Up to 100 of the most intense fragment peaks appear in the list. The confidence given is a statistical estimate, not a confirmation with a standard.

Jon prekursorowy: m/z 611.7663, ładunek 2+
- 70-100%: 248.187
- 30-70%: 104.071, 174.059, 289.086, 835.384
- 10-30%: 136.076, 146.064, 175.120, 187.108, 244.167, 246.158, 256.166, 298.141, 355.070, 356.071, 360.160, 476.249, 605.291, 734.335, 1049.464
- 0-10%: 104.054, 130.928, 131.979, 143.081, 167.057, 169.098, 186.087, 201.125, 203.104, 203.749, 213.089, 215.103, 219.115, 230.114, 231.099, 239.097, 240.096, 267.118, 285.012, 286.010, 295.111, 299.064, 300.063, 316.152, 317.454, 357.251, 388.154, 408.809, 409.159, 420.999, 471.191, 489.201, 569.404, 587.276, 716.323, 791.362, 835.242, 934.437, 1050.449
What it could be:
1) [Acetyl]-MDVTEETEAR (high, 99%)
Modified residues: acetylation on the N-terminus
Molecular formula: C48H79N13O22S
Theoretical neutral mass: 1221.5183 Da
Precursor mass error: -0.2 ppm
Share of listed intensity explained: 38%
Cleavages seen: 8 of 9
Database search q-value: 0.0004
Taxon: Marchantia polymorpha
Neutral mass: 1221.518 Da
Residues the ladder does not order: T7-E8
Peak labels:
104.054  Imm-M
146.064  a_1
174.059  b_1
175.120  y_1
246.158  y_2
289.086  b_2
298.141  int DVT-H2O
316.152  int DVT
360.160  a_3
388.154  b_3
471.191  b_4-H2O
476.249  y_4
489.201  b_4
587.276  y_5-H2O
605.291  y_5
716.323  y_6-H2O
734.335  y_6
835.384  y_7

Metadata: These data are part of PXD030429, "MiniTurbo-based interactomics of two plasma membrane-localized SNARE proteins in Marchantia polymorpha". Sample organism: Marchantia polymorpha. The study sets up miniTurbo-based proximity biotin labelling in the liverwort Marchantia polymorpha, using the plasma membrane SNARE proteins MpSYP12A and MpSYP13B as baits. Streptavidin pulldowns are compared with a Myc co-immunoprecipitation approach to identify candidate interactors of each SNARE. The protease here was trypsin. Spectra were recorded on Q Exactive using HCD fragmentation.